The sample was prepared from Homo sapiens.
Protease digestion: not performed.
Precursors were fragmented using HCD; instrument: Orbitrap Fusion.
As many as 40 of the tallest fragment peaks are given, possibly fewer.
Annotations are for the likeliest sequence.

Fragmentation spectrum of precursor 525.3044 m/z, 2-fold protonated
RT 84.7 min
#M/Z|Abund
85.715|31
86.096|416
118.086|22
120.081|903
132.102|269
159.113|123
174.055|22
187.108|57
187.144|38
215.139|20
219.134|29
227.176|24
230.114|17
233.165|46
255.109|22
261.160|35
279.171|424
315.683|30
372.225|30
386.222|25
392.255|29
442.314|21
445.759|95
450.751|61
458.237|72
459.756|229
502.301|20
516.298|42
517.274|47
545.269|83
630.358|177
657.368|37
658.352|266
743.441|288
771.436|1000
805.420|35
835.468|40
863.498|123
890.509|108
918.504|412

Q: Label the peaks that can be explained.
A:
y1 +L	132.102
y2 +F	279.171
y3 +L	392.255
y7	863.498
b2 +SV	187.108
b4 +DR	458.237
b5 +S	545.269
b6 +L	658.352
b7 +L	771.436
b7++	386.222
b8 +F	918.504
b8++	459.756
y2-H2O	261.160
b8-H2O++	450.751
a2	159.113
a5	517.274
a6	630.358
a7	743.441
a8	890.509
p-H2O++	516.298
internal LL	227.176
imm L/I	86.096
imm F	120.081

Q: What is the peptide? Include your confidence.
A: SVDRSLLFL
Confidence: 99%
Competing matches: none in contention

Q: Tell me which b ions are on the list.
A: b2, b4, b5, b6, b7 and b8.

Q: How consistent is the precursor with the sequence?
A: That is an error of +2.4 ppm, since the calculated m/z is 525.3031.

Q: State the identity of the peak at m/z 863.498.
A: The peak at m/z 863.498 is assigned to y7, which represents the last 7 residues (DRSLLFL), charge 1+.

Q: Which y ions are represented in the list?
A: y1, y2, y3 and y7.